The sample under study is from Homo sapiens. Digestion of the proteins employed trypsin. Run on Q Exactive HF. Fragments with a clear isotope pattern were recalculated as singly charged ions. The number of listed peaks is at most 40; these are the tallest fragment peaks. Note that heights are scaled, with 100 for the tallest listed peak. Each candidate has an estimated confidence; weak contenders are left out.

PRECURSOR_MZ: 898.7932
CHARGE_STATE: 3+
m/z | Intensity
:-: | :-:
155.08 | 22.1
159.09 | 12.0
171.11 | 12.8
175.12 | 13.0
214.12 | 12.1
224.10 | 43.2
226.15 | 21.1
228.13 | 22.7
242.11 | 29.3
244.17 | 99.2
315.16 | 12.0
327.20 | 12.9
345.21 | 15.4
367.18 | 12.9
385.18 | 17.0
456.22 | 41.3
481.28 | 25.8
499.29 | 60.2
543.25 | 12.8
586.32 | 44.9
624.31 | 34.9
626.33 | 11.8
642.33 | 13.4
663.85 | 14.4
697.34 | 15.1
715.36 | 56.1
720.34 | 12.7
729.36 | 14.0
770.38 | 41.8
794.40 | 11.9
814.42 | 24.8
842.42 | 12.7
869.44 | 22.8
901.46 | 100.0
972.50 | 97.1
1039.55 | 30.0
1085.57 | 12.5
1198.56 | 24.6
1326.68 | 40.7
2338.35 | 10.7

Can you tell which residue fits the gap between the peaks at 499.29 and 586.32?
The residue mass of serine (S) is 87.03, which matches the gap of 87.03.

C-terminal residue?
K (lysine).

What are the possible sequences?
AVPTWASVQVVDDPGSLASVESPGTPK
Est. probability: 99%

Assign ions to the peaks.
y9+ (901.46); y2+ (244.17); y10+ (972.50); y5+ (499.29); y7+ (715.36); y6+ (586.32); int(PGS-H2O) (224.10); int(PTWA) (456.22); y14+ (1326.68); b10+ (1039.55); int(PGS) (242.11); y5-H2O+ (481.28); y8+ (814.42); int(VQ) (228.13); int(PG) (155.08); y2-H2O+ (226.15); int(PTW) (385.18); y3+ (345.21); y7-H2O+ (697.34); y14++ (663.85); y3-H2O+ (327.20); int(PTWAS) (543.25); b2+ (171.11); y11+ (1085.57); imm W (159.09); int(SVQ) (315.16); b6+ (626.33)